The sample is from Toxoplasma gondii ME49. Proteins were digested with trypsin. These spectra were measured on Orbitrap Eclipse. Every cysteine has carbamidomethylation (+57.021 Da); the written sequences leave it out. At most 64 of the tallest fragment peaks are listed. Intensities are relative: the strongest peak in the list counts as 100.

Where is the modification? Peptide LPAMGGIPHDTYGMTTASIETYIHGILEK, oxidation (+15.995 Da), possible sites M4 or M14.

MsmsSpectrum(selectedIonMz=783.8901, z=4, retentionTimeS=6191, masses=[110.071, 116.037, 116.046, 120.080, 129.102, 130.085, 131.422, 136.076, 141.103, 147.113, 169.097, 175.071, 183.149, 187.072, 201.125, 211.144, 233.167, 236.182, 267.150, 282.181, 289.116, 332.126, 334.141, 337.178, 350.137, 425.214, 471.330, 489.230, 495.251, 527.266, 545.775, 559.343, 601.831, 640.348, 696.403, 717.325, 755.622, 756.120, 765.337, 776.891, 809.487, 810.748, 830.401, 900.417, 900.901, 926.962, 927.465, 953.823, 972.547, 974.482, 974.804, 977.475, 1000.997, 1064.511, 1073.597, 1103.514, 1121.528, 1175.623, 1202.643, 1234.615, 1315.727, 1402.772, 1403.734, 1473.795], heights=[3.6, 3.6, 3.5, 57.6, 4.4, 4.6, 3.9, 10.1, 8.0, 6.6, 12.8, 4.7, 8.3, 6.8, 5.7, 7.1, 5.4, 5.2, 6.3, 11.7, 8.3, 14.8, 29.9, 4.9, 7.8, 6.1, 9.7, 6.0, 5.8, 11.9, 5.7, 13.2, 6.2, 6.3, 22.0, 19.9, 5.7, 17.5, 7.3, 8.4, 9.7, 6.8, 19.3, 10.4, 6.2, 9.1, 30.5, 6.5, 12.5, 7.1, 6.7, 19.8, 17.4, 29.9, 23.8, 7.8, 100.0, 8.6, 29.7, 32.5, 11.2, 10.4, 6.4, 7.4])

Judged by b10++ at 495.251, b6 at 527.266 and b7 at 640.348, the fit is to M14 and not to M4. The location is M14: LPAMGGIPHDTYGM[+15.9949]TTASIETYIHGILEK.

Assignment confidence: 0.99
Fragment ions:
110.071: imm H
129.102: y1-H2O
130.085: y1-NH3
136.076: imm Y
141.103: PA-CO internal
147.113: y1
169.097: PA internal
183.149: a2
201.125: SI internal
211.144: b2
282.181: b3
332.126: M[+15.9949]TT-H2O internal
350.137: M[+15.9949]TT internal
495.251: b10++
527.266: b6
545.775: b11++
559.343: y5
601.831: y10++
640.348: b7
696.403: y6
755.622: y28++++
809.487: y7
900.417: b18-H2O++
972.547: y8
974.804: y27+++
1073.597: y9
1121.528: y20-NH3++
1202.643: y10
1315.727: y11
1402.772: y12
1473.795: y13